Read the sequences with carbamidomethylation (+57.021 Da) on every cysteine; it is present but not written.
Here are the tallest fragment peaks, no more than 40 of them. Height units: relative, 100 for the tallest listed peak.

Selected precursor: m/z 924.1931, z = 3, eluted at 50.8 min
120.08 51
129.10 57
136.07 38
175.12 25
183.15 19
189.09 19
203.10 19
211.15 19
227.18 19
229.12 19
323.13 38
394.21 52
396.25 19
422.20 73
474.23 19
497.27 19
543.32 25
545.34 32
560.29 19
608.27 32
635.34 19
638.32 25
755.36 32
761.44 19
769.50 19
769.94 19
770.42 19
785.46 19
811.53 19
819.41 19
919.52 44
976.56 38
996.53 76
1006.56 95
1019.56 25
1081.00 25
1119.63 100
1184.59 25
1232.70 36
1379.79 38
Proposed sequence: (pyro)-QPNVWFKIPLGKFIISSSVTSGIIR
Est. probability: 90%
Formula: C132H208N32O33; Calculated monoisotopic mass: 2769.5582 Da; Error: -0.2 ppm; Bond coverage: 11 of 24; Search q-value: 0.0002; Taxon: Cucumis melo; Precursor neutral mass: 2769.557 Da
Identified fragments:
immonium F 120.08
b3 323.13
a4 394.21
b4 422.20
y5 545.34
b5 608.27
b6 755.36
b13++ 769.94
y9 919.52
b8 996.53
y10 1006.56
y11 1119.63
y12 1232.70
y13 1379.79

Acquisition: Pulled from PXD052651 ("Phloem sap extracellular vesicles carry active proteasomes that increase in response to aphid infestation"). The sample material stems from Cucumis melo var. momordica. Sample conditions: material: phloem sap extracellular vesicles. Proteins were subjected to digestion with trypsin. Spectra were acquired on TripleTOF 5600.